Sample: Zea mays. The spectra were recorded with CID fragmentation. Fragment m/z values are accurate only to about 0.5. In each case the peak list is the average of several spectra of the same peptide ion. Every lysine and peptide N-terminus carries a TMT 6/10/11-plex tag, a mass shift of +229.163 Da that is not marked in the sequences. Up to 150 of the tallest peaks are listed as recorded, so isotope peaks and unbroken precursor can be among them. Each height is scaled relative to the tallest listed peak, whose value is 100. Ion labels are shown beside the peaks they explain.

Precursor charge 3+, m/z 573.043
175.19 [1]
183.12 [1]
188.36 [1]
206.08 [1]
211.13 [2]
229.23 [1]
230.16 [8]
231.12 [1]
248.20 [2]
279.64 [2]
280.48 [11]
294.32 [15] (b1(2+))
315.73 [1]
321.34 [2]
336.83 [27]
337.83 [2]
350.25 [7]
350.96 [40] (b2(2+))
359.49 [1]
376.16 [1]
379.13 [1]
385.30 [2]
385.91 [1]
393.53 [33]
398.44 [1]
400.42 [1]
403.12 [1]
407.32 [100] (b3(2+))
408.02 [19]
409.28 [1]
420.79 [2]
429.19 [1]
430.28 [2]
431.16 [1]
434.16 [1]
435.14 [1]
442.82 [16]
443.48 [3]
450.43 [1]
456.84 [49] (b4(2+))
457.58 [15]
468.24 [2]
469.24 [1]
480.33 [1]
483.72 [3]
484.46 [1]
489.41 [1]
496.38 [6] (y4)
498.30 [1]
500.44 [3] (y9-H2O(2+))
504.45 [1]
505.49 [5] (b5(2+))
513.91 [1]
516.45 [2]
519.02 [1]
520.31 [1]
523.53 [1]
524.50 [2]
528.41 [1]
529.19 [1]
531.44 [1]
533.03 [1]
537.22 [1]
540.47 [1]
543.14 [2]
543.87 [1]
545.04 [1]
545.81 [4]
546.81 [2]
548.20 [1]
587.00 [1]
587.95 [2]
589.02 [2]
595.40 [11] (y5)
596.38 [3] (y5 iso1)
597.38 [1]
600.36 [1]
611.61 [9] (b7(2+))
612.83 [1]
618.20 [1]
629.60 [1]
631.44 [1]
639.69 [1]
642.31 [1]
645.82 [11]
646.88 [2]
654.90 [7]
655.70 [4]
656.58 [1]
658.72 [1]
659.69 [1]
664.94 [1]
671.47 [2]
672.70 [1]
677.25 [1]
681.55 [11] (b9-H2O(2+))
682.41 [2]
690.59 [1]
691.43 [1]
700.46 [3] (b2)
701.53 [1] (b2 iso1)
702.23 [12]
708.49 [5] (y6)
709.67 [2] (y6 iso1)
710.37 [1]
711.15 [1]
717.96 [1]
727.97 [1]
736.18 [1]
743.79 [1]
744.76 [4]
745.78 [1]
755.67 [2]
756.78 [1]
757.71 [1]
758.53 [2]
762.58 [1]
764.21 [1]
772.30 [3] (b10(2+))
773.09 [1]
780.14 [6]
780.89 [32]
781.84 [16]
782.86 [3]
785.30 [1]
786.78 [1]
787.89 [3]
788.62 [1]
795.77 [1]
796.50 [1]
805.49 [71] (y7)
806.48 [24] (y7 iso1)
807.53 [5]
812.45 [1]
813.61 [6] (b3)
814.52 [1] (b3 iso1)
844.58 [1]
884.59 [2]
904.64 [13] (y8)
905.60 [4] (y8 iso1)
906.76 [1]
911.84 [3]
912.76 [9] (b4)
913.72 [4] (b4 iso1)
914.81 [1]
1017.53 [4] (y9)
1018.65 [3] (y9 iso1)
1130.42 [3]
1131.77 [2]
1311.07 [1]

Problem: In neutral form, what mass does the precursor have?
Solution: Take the m/z, subtract 1.00728, multiply what remains by 3, and you get 1716.107 Da.

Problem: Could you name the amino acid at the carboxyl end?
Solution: R, that is, arginine.

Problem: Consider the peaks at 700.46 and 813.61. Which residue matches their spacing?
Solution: Observed 113.15, residue mass 113.08, matched to leucine or isoleucine (L/I).

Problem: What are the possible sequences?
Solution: KLLVPLVSAYR, probability 99%